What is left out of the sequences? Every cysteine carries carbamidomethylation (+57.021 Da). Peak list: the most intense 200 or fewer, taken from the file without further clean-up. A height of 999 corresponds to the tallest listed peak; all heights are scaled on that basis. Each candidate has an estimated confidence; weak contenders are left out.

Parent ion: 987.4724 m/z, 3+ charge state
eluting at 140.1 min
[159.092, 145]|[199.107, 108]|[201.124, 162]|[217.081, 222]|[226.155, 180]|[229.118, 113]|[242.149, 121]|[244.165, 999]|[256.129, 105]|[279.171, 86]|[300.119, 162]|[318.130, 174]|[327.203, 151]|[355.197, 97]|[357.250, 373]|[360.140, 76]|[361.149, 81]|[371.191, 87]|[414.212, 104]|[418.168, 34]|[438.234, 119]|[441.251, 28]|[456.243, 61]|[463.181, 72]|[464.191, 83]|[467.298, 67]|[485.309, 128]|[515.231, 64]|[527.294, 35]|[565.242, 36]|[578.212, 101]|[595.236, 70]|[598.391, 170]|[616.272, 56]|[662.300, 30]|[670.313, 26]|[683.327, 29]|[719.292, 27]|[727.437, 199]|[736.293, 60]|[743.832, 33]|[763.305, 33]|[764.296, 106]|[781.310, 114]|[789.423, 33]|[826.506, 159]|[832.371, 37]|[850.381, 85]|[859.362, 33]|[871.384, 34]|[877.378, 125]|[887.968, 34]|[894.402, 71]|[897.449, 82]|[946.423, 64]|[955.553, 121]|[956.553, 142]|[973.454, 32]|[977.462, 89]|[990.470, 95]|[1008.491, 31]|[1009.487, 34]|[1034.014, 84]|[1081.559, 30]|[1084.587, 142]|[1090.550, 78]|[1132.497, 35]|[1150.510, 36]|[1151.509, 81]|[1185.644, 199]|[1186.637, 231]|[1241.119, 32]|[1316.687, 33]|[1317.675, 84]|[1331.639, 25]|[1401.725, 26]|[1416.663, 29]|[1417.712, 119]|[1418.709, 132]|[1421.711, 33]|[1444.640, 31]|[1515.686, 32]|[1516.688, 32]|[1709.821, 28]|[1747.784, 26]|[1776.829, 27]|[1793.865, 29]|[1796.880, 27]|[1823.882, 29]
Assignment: unknown

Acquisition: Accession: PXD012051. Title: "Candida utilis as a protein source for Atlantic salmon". The sample originates from Salmo salar. The peptides come from proteins digested with trypsin. Instrument of acquisition: Q Exactive.